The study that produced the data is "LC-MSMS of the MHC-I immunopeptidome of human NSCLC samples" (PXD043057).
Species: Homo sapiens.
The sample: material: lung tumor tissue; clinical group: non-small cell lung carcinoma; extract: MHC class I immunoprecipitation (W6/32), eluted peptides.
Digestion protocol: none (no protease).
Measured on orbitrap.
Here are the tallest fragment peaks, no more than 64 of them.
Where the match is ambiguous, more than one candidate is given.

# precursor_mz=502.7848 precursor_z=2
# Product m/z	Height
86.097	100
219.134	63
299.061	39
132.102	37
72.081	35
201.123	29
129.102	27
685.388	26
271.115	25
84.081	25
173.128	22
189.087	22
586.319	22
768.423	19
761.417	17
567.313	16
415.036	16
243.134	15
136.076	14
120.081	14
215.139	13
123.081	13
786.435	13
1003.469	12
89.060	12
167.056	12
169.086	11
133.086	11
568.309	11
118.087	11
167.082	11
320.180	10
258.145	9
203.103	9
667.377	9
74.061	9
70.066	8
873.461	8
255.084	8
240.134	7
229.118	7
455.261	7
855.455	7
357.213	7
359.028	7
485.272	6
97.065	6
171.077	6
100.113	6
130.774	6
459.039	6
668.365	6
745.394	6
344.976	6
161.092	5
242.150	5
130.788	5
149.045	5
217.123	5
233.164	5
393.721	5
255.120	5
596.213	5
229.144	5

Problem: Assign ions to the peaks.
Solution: 132.102 = y1+, 219.134 = y2+, 320.180 = y3+, 258.145 = b2+, 357.213 = b3+, 485.272 = b4+, 586.319 = b5+, 685.388 = b6+, 786.435 = b7+, 393.721 = b7++, 873.461 = b8+, 201.123 = y2-H2O+, 240.134 = b2-H2O+, 568.309 = b5-H2O+, 667.377 = b6-H2O+, 668.365 = b6-NH3+, 768.423 = b7-H2O+, 855.455 = b8-H2O+, 161.092 = TS-CO internal, 171.077 = TS-H2O internal, 189.087 = TS internal, 229.118 = EV internal, 72.081 = immonium V, 74.061 = immonium T, 84.081 = immonium K-NH3, 86.097 = immonium L/I

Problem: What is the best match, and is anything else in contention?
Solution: KEVQTVTSI
ID confidence: 99%